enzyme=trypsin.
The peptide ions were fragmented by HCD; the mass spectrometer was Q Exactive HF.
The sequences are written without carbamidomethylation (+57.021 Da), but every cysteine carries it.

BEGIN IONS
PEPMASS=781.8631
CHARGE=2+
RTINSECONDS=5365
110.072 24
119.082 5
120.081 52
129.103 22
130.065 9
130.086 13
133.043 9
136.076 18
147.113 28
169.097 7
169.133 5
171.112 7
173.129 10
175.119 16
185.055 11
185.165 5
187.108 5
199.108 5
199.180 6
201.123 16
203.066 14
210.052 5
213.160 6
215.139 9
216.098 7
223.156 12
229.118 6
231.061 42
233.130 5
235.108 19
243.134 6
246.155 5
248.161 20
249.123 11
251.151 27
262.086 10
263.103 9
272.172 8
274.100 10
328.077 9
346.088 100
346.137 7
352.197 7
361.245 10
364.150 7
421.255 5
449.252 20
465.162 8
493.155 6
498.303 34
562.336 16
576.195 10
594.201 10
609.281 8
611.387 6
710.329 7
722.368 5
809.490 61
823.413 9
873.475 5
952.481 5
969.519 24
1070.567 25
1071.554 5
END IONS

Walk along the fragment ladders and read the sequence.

The precursor sits at m/z 781.8631 with charge 2+, so the neutral mass is 1561.712 Da.

For the y series, read from the C-terminus and start from water plus a proton (19.018):
y1 147.113: +128.095 = K
y2 248.161: +101.048 = T
y3 361.245: +113.084 = L/I
y4 498.303: +137.058 = H
y5 611.387: +113.084 = L/I
y7 809.490: +198.103 = maybe P + T; order not shown
y8 969.519: +160.029 = C(+57.02)
y9 1070.567: +101.048 = T
Whole peptide (MH+) minus the last y ion: 492.15 = a stretch of undetermined residues

Take a proton (1.007) as the start and read the b series from the N-terminus:
b2 231.061: +230.054 = a gap consistent with D + D
b3 346.088: +115.027 = D
b4 493.155: +147.067 = F
b5 594.201: +101.046 = T

Partial sequence: [gap 230.054]DFTC[gap 198.103]LHLTK. L is written for L/I.

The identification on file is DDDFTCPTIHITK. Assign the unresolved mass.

230.054 Da is DD, whose residues add up to 230.054.
198.103 Da is PT, whose residues add up to 198.100.
Its calculated mass is 1561.708 Da, and the precursor gives 1561.712.

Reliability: 99%
Fragment ions:
110.072	H immonium
120.081	F immonium
129.103	y1-18
130.086	y1-17
133.043	C(cam) immonium
147.113	y1
171.112	internal PT-28
199.108	internal PT
203.066	a2
215.139	internal TI
223.156	internal IH-28
231.061	b2
235.108	internal DF-28
248.161	y2
249.123	internal FT
251.151	internal IH
262.086	internal TC
263.103	internal DF
328.077	b3-18
346.088	b3
346.137	internal DFT-18
352.197	internal TIH
361.245	y3
364.150	internal DFT
449.252	internal PTIH
465.162	a4
493.155	b4
498.303	y4
562.336	internal PTIHI
576.195	b5-18
594.201	b5
611.387	y5
809.490	y7
969.519	y8
1070.567	y9